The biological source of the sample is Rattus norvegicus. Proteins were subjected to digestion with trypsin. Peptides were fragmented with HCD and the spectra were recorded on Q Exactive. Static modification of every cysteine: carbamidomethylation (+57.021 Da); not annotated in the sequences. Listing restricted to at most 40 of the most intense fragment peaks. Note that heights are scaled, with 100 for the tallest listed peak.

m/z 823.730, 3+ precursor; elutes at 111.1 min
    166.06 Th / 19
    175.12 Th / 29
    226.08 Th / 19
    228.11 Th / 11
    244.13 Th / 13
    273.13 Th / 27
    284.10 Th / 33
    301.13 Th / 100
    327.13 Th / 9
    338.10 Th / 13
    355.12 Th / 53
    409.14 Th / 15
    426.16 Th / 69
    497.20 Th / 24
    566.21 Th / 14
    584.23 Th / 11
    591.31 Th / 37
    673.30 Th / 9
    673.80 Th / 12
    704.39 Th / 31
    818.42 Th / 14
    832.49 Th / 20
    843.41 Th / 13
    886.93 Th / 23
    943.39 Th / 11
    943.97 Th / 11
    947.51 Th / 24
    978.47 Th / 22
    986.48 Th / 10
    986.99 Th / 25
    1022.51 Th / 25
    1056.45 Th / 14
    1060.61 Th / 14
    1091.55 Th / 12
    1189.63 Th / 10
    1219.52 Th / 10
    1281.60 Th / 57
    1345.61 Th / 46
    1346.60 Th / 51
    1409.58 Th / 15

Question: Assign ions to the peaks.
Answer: 175.12 [y1]; 226.08 [b2]; 244.13 [y4-NH3²⁺]; 327.13 [a3]; 338.10 [b3-NH3]; 355.12 [b3]; 409.14 [b4-NH3]; 426.16 [b4]; 497.20 [b5]; 566.21 [b6-H2O]; 584.23 [b6]; 591.31 [y5]; 704.39 [y6]; 832.49 [y7]; 886.93 [y15²⁺]; 947.51 [y8]; 978.47 [y17-NH3²⁺]; 986.99 [y17²⁺]; 1022.51 [y18²⁺]; 1060.61 [y9]; 1189.63 [y10]; 1409.58 [b13]

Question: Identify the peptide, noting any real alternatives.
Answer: (-17.03)-QNEAASLSHCQAELDKLSESLR 0.99